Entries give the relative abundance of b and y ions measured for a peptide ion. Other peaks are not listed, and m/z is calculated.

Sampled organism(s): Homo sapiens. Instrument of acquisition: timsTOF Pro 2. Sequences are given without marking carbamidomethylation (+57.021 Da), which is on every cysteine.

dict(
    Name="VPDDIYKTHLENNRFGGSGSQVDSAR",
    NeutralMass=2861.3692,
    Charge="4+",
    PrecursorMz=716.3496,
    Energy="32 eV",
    mz=[333.1881, 448.2150, 547.2834, 703.3297, 1016.4832],
    height=[245, 245, 999, 224, 449],
    ann=["y3", "y4", "y5", "b6", "y19^2"]
)

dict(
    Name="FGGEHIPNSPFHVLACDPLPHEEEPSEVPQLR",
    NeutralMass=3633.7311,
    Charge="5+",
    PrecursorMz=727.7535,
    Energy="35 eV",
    mz=[257.1608, 288.2030, 391.1612, 416.2616, 426.7036, 463.2587, 513.3143, 528.2202, 612.3828, 641.3042, 660.8096, 710.3439, 725.3521, 738.3569, 741.4254, 766.8859, 802.4044, 828.4574, 882.4197, 936.4603, 939.4319, 939.9332, 988.4596, 1036.4846, 1045.0016, 1162.0575, 1183.5531, 1291.1001, 1355.6213],
    height=[38, 80, 175, 41, 131, 45, 999, 70, 268, 255, 236, 134, 230, 169, 140, 48, 236, 207, 83, 80, 73, 175, 93, 89, 246, 41, 118, 175, 77],
    ann=["y4^2", "y2", "b4", "y3", "b8^2", "y8^2", "y4", "b5", "y5", "b6", "b12^2", "b13^2", "y12^2", "b7", "y6", "b14^2", "b15^2", "y7", "b16^2", "y16^2", "b9", "b17^2", "b18^2", "b10", "b19^2", "b21^2", "b11", "b23^2", "b24^2"]
)

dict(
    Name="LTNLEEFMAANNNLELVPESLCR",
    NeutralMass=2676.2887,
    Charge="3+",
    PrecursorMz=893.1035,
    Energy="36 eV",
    mz=[329.1819, 381.1842, 442.2660, 535.2657, 571.3086, 700.3512, 761.3610, 847.4196, 860.4294, 915.9455, 973.5135, 978.4601, 1049.4972, 1102.5562, 1120.5343, 1215.6401, 1234.5773, 1348.6201, 1575.7472],
    height=[129, 167, 73, 97, 258, 76, 999, 59, 141, 62, 193, 76, 132, 278, 29, 141, 32, 132, 29],
    ann=["b3", "y6^2", "b4", "y4", "b5", "b6", "y6", "b7", "y7", "y16^2", "y8", "b8", "b9", "y9", "b10", "y10", "b11", "b12", "b14"]
)

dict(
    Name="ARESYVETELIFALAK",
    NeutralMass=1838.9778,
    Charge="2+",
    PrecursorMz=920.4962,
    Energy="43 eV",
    mz=[331.2340, 402.2711, 549.3395, 607.2834, 662.4236, 706.3519, 835.3945, 1005.5979, 1065.4847, 1178.5688, 1291.6528, 1438.7213, 1509.7584, 1693.8795],
    height=[539, 329, 894, 710, 145, 473, 473, 618, 500, 999, 657, 394, 802, 131],
    ann=["y3", "y4", "y5", "b5", "y6", "b6", "b7", "y9", "b9", "b10", "b11", "b12", "b13", "b15"]
)

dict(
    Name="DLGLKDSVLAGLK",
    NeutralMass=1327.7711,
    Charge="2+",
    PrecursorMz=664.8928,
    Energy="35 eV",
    mz=[286.1397, 317.2183, 388.2554, 399.2238, 501.3395, 527.3188, 600.4079, 687.4399, 729.3777, 802.4669, 930.5618, 1069.5887, 1100.6674],
    height=[640, 270, 112, 236, 337, 135, 393, 112, 517, 999, 494, 471, 449],
    ann=["b3", "y3", "y4", "b4", "y5", "b5", "y6", "y7", "b7", "y8", "y9", "b11", "y11"]
)

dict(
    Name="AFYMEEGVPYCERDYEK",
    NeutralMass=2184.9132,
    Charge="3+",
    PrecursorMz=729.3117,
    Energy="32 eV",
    mz=[219.1128, 382.1761, 439.2187, 500.2137, 554.2457, 581.7453, 630.2717, 642.2592, 679.8059, 708.3167, 710.3468, 771.3018, 772.8380, 837.3593, 839.3893, 902.8795, 927.3917, 984.4111, 999.4200, 1057.9453, 1259.5361, 1358.6045, 1415.6260],
    height=[305, 285, 264, 124, 145, 140, 999, 145, 450, 637, 52, 109, 274, 378, 248, 166, 88, 238, 62, 352, 399, 243, 135],
    ann=["b2", "b3", "y3", "y7^2", "y4", "y8^2", "y9^2", "b5", "y10^2", "y11^2", "y5", "b6", "y12^2", "y13^2", "y6", "y14^2", "b8", "y15^2", "y7", "y16^2", "y9", "y10", "y11"]
)

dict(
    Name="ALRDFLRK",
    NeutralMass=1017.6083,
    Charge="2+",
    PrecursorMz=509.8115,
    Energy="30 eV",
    mz=[416.2980, 456.2565, 563.3664, 603.3250, 678.3933, 716.4090],
    height=[730, 887, 157, 539, 449, 999],
    ann=["y3", "b4", "y4", "b5", "y5", "b6"]
)

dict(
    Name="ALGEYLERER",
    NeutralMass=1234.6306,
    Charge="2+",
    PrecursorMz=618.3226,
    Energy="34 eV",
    mz=[460.2627, 865.4526, 1051.5167, 1061.5262, 1164.6007],
    height=[543, 890, 999, 239, 565],
    ann=["y3", "y6", "y8", "b9", "y9"]
)